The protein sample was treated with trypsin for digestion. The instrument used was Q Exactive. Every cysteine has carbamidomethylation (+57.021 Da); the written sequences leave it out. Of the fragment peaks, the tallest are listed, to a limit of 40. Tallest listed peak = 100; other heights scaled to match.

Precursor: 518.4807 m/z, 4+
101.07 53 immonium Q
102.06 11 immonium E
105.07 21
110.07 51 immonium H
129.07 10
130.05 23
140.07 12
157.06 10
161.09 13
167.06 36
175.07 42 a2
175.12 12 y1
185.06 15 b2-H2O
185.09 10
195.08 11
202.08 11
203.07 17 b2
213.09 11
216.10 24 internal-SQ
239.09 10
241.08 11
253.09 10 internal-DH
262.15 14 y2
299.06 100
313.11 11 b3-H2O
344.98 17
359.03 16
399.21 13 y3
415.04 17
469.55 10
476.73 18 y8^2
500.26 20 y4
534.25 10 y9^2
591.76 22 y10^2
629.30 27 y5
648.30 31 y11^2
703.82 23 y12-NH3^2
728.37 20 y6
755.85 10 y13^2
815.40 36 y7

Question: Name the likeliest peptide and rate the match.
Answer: DSQETSQLDDHSVETHSR
Confidence: secure, 99%

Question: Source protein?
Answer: Secreted phosphoprotein 1 (SPP1, F7AYC1), residues 222 to 239.

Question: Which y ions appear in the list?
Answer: y1, y2, y3, y4, y5, y6, y7, y8, y9, y10, y11 and y13.